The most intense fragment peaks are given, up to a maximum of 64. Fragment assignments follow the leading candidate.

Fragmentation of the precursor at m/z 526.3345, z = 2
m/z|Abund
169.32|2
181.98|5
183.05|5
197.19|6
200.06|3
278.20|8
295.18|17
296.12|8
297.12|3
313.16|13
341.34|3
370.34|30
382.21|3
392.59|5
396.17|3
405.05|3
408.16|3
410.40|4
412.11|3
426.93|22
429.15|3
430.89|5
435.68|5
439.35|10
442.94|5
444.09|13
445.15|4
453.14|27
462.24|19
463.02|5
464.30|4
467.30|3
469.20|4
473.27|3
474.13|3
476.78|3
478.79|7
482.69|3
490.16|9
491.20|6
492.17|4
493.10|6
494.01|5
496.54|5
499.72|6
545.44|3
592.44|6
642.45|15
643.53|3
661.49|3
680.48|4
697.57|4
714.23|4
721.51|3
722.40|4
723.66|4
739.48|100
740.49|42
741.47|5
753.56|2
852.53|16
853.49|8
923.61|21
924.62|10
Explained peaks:
b3-H2O	295.18
b3	313.16
y6 2+	370.34
b4	410.40
y7 2+	426.93
y8 2+	462.24
y4	545.44
y5	642.45
y5 iso1	643.53
y6-H2O	721.51
y6-NH3	722.40
y6	739.48
y6 iso1	740.49
y7	852.53
y7 iso1	853.49
y8	923.61
y8 iso1	924.62
Possible peptides:
- KALPPRKIE | 99%
Modifications: none
Monoisotopic mass: 1050.6550 Da
Intensity explained: 58%
Cleavages seen: 5 of 8
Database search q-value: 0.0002
Neutral mass: 1050.654 Da
Order not fixed by the main ion series: R6-E9

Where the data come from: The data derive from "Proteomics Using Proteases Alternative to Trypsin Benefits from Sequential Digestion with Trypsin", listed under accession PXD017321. The material is from Schizosaccharomyces pombe OY26. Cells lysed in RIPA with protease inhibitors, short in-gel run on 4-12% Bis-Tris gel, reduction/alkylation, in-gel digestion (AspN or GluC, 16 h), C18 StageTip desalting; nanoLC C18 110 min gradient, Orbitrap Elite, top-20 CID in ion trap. Conditions of this sample: strain: oy26; material: whole cell lysate; extract: in-gel digest with GluC. Digestion was done with Glu-C. MS/MS on LTQ Orbitrap Elite, fragmentation by CID. Fragment tolerance: 0.5 m/z.